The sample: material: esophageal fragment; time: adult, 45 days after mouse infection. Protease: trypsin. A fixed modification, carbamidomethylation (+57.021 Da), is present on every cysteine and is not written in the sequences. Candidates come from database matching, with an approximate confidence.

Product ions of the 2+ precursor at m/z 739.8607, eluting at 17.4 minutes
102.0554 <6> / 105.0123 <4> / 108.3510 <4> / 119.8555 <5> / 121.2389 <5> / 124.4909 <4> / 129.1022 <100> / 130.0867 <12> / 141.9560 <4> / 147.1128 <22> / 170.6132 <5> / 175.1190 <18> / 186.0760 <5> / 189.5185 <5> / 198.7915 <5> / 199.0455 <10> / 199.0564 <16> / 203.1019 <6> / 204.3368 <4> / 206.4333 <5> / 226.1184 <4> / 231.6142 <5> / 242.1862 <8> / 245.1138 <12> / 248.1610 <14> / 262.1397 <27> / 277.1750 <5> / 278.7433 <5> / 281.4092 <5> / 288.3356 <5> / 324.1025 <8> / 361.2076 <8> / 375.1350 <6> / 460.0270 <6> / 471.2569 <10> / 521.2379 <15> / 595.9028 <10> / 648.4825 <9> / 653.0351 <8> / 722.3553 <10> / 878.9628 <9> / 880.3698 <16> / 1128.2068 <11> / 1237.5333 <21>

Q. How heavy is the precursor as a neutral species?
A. Applying (m/z − 1.00728) × 2 yields 1477.707 Da.

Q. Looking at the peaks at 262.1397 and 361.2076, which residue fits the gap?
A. Taking the difference yields 99.0679, in agreement with valine (V), residue mass 99.0684.

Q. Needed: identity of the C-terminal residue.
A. K, lysine.

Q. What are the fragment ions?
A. 102.0554 imm. E; 129.1022 y1-H2O+; 130.0867 y1-NH3+; 147.1128 y1+; 242.1862 b2+; 245.1138 y2-NH3+; 262.1397 y2+; 361.2076 y3+; 375.1350 CVD internal; 471.2569 b4+; 521.2379 y4+; 880.3698 y7+; 1237.5333 y10+

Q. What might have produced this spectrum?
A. {"KLNDKETECVDK": "99%"}